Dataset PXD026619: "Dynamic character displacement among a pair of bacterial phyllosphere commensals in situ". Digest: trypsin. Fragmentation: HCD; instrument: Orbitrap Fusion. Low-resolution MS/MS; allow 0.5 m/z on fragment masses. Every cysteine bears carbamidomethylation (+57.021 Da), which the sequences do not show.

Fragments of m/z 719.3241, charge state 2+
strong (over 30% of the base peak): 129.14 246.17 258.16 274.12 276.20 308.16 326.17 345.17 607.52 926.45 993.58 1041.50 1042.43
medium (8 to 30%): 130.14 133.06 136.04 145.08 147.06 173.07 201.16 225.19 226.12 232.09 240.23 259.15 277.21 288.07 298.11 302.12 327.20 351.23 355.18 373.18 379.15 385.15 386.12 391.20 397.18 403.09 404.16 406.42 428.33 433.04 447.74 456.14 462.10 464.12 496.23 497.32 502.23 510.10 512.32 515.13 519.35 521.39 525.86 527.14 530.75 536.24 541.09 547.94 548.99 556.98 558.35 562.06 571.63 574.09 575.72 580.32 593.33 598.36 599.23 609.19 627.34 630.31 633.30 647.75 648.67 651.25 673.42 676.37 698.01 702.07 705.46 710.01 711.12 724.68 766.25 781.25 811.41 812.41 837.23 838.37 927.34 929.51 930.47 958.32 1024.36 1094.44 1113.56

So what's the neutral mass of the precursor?
1436.634 Da, the result of (m/z minus 1.00728) times 2.

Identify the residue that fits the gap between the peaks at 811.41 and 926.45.
The step is 115.04; aspartate (D) has residue mass 115.03 and matches it.

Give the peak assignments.
129.14: y1-H2O; 136.04: imm. Y; 147.06: y1; 225.19: b2; 258.16: y2-H2O; 276.20: y2; 298.11: a3; 308.16: b3-H2O; 326.17: b3; 373.18: y3-H2O; 379.15: b4-H2O; 391.20: y3; 397.18: b4; 406.42: y6^2; 502.23: y4-NH3; 512.32: b5; 519.35: y4; 521.39: y8^2; 607.52: y10^2; 627.34: b6; 630.31: y5-H2O; 811.41: y6; 926.45: y7; 927.34: y7 M+1; 1041.50: y8

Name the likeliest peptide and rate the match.
[-17.0265]-QLTADDYEKDEK (confidence 99%)

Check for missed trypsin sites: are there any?
Missed after K9; count 1.